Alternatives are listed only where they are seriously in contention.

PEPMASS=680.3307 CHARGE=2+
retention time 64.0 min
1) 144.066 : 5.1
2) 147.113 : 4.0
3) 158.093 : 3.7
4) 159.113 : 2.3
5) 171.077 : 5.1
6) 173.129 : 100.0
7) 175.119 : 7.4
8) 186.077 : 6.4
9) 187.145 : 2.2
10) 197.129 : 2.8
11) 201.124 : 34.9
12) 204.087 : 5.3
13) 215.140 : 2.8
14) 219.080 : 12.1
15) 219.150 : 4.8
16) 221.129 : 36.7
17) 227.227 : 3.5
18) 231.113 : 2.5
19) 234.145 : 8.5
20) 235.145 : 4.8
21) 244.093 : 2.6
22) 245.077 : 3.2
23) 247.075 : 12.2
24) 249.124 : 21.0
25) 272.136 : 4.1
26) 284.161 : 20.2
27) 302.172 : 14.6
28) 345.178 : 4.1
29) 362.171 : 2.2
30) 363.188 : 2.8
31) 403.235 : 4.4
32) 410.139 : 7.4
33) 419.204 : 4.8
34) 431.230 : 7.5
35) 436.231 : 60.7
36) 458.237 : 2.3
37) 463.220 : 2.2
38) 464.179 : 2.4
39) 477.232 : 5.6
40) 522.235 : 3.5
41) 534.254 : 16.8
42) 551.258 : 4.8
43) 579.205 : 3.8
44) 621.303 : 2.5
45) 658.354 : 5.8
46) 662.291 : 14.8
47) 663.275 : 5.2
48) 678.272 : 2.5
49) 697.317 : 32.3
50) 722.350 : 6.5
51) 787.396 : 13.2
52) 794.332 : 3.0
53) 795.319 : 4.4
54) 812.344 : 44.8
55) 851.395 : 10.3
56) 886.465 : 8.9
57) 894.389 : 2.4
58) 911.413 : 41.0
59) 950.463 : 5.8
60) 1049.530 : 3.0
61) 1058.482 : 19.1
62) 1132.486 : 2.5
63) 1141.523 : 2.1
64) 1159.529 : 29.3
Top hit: SITFVDYGNESK
How sure: good
Modifications: none
Formula: C60H90N14O22
Calculated mass: 1358.6354 Da
Explained intensity: 65%
Neutral mass: 1358.647 Da
Termini: one end was not made by the enzyme
Residues the ladder does not order: S1-I2
Assigned peaks:
147.11  y1+
234.15  y2+
363.19  y3+
477.23  y4+
534.25  y5+
697.32  y6+
812.34  y7+
911.41  y8+
1058.48  y9+
1159.53  y10+
201.12  b2+
302.17  b3+
345.18  y3-H2O+
794.33  y7-H2O+
795.32  y7-NH3+
894.39  y8-NH3+
1141.52  y10-H2O+
284.16  b3-H2O+
431.23  b4-H2O+
173.13  a2+
187.15  internal-IT-CO
197.13  internal-IT-H2O
215.14  internal-IT
221.13  internal-TF-CO
231.11  internal-TF-H2O
244.09  internal-NE
249.12  internal-TF
362.17  internal-FVD
463.22  internal-TFVD
464.18  internal-YGNE

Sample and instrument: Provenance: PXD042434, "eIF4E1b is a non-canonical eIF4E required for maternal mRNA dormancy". Taxon: Danio rerio. Protease: trypsin. These are HCD spectra.